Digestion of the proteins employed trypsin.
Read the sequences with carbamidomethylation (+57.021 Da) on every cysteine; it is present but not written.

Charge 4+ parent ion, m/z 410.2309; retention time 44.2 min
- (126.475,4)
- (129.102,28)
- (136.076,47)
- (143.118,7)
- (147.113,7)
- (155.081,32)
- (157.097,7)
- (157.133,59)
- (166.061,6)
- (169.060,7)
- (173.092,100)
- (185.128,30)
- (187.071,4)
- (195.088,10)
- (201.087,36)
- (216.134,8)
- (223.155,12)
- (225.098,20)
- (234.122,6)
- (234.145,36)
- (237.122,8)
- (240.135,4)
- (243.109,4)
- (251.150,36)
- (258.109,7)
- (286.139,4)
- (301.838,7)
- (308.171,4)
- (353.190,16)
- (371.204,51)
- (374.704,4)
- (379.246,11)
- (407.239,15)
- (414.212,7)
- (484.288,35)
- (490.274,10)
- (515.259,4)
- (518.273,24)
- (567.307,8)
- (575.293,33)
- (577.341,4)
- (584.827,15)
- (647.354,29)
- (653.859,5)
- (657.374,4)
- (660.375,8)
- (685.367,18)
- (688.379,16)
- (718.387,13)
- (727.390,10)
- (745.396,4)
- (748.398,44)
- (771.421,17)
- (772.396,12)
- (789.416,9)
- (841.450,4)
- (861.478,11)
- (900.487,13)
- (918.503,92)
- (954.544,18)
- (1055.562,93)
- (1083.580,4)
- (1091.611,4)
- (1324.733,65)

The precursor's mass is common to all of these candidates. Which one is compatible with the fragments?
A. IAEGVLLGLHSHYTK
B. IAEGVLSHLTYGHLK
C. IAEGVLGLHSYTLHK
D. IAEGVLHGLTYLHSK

Answer: D
Match counts for b and y ions: 6 for A, 8 for B, 8 for C and 14 for D.

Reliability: 0.99
Fragment annotation: 129.10 y1-H2O; 136.08 imm. Y; 147.11 y1; 157.10 int. GV; 157.13 a2; 169.06 int. EG-H2O; 173.09 int. AE-CO; 185.13 b2; 187.07 int. EG; 195.09 int. HG; 201.09 int. AE; 216.13 y2-H2O; 223.16 int. LH-CO; 225.10 int. HS; 234.15 y2; 251.15 int. LH; 258.11 int. AEG; 286.14 int. EGV; 308.17 int. LHG; 353.19 y3-H2O; 371.20 y3; 374.70 y6^2; 407.24 int. GVLH; 414.21 int. YLH; 484.29 y4; 515.26 int. TYLH; 584.83 y10^2; 647.35 y5; 718.39 y13-H2O^2; 727.39 y13^2; 748.40 y6; 861.48 y7; 900.49 y8-H2O; 918.50 y8; 1055.56 y9; 1324.73 y12